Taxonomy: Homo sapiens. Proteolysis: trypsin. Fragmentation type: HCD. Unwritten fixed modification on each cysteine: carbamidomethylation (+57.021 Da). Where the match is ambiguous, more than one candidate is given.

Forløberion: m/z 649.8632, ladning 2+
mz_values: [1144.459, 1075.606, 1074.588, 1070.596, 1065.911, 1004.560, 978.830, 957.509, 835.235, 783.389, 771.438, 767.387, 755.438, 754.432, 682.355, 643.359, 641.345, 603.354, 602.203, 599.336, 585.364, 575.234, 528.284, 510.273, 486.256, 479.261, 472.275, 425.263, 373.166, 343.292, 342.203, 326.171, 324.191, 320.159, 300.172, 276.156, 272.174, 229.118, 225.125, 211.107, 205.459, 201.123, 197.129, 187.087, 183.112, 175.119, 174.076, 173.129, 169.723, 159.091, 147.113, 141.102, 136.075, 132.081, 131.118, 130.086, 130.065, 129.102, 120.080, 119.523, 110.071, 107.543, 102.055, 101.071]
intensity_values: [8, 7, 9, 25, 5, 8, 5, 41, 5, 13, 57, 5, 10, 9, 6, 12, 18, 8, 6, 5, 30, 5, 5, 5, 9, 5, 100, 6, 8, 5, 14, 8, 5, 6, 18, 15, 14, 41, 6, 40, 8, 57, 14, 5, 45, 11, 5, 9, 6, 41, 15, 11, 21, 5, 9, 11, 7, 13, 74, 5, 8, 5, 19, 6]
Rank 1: [Acetyl]-SVLWWLPVEK
Probability correct: 0.99
Modifications: acetylation on the N-terminus | Theoretical neutral mass: 1297.7071 Da | Mass error: +3.7 ppm | Share of listed intensity explained: 61% | Backbone bonds with an ion: 7 of 9 | Protein: Inactive C-alpha-formylglycine-generating enzyme 2 (SUMF2, Q8NBJ7) | Measured neutral mass: 1297.712 Da
Peak labels: a1 102.06, y1-H2O 129.10, y1-NH3 130.09, y1 147.11, imm W 159.09, internal PV 197.13, a2 201.12, b2-H2O 211.11, b2 229.12, internal LW-CO 272.17, y2 276.16, internal LW 300.17, b3-H2O 324.19, internal PVE 326.17, b3 342.20, internal WW 373.17, y4 472.28, y7^2 479.26, b4-H2O 510.27, b4 528.28, y5 585.36, internal LWWL 599.34, prec-NH3^2 641.35, y6 771.44, y7 957.51, y8 1070.60